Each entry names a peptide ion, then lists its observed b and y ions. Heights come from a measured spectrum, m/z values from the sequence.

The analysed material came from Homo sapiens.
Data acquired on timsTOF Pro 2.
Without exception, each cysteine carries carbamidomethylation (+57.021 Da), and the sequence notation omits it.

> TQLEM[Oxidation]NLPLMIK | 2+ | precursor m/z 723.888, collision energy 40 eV
1217.663 = 82 = y10+; 1187.580 = 39 = b10+; 1104.579 = 76 = y9+; 975.537 = 75 = y8+; 828.501 = 66 = y7+
733.319 = 72 = b6+; 714.458 = 41 = y6+; 601.374 = 100 = y5+; 504.321 = 8 = y4+; 472.240 = 38 = b4+
343.198 = 81 = b3+; 230.114 = 54 = b2+

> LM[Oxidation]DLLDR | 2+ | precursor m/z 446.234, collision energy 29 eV
778.376 = 45 = y6+; 631.341 = 100 = y5+; 516.314 = 48 = y4+; 403.230 = 37 = y3+; 376.154 = 36 = b3+
290.146 = 24 = y2+

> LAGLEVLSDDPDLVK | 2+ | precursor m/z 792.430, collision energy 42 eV
1470.769 = 36 = y14+; 1399.731 = 8 = y13+; 1229.626 = 27 = y11+; 1225.595 = 32 = b12+; 1100.583 = 51 = y10+
1013.515 = 27 = b10+; 1001.515 = 43 = y9+; 898.488 = 50 = b9+; 888.431 = 45 = y8+; 801.399 = 25 = y7+
783.461 = 38 = b8+; 696.429 = 38 = b7+; 686.372 = 39 = y6+; 583.345 = 100 = b6+; 571.345 = 25 = y5+
484.277 = 47 = b5+; 474.292 = 45 = y4+; 355.234 = 26 = b4+; 246.181 = 64 = y2+; 242.150 = 30 = b3+

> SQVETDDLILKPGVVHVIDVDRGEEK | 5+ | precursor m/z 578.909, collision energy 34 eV
1396.732 = 37 = b13+; 1159.595 = 39 = y10+; 1116.123 = 79 = y20++; 1060.527 = 48 = y9+; 972.544 = 18 = b18++
947.443 = 50 = y8+; 945.526 = 82 = y17++; 888.984 = 46 = y16++; 832.416 = 17 = y7+; 824.936 = 61 = y15++
733.348 = 75 = y6+; 648.831 = 79 = y11++; 618.321 = 33 = y5+; 580.301 = 52 = y10++; 474.225 = 81 = y8++
462.219 = 45 = y4+; 405.198 = 100 = y3+

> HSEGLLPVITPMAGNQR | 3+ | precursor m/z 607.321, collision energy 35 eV
1086.572 = 29 = y10+; 1047.583 = 44 = b10+; 987.504 = 33 = y9+; 946.536 = 28 = b9+; 874.420 = 54 = y8+
833.452 = 38 = b8+; 773.372 = 86 = y7+; 734.383 = 33 = b7+; 676.320 = 34 = y6+; 638.342 = 54 = b12++
637.330 = 49 = b6+; 592.316 = 48 = y11++; 545.279 = 41 = y5+; 524.295 = 68 = b10++; 524.246 = 100 = b5+
494.256 = 44 = y9++; 474.242 = 51 = y4+; 437.714 = 35 = y8++; 411.162 = 52 = b4+; 387.190 = 78 = y7++
367.695 = 76 = b7++; 354.141 = 36 = b3+; 225.098 = 41 = b2+

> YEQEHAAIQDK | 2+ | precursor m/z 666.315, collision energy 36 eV
1185.517 = 91 = b10+; 1070.490 = 53 = b9+; 942.432 = 78 = b8+; 911.458 = 76 = y8+; 829.348 = 32 = b7+
782.416 = 67 = y7+; 687.273 = 81 = b5+; 645.357 = 90 = y6+; 574.320 = 85 = y5+; 503.282 = 100 = y4+
421.172 = 41 = b3+; 390.198 = 97 = y3+; 293.113 = 76 = b2+